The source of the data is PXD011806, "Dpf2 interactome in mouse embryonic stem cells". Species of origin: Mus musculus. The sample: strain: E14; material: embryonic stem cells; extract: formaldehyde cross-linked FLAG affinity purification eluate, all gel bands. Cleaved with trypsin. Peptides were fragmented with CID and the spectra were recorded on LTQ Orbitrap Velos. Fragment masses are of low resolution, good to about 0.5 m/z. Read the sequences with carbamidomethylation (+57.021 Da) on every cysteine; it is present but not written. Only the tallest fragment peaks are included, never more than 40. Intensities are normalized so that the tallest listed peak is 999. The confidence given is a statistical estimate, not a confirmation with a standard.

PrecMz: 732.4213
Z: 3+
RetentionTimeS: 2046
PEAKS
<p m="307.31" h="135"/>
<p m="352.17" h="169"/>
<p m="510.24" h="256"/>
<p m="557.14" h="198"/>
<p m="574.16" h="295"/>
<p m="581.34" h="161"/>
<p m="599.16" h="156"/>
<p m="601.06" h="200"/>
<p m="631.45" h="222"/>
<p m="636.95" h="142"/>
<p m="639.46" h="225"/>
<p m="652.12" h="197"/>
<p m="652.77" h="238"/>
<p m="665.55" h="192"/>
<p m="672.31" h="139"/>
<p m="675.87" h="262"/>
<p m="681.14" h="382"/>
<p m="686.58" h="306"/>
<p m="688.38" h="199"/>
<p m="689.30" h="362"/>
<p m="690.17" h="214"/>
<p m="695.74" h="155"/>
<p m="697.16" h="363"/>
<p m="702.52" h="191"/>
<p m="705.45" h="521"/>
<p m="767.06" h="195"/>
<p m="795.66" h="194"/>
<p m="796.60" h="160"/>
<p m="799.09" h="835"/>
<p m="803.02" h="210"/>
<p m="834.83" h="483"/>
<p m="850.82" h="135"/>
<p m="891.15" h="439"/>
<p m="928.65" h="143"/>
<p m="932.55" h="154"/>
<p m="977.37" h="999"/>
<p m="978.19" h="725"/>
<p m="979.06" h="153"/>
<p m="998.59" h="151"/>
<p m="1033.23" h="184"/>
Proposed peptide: EITALAPSTM[Oxidation]KIKIIAPPER, probability 0.35
Precursor neutral mass: 2194.242 Da
Peaks accounted for:
* 510.24 = b5-H2O
* 581.34 = b6-H2O
* 599.16 = b6 or b17(3+)
* 636.95 = b12(2+)
* 795.66 = y7
* 799.09 = y14(2+)
* 834.83 = y15(2+)
* 891.15 = y16(2+)
* 977.37 = y18(2+)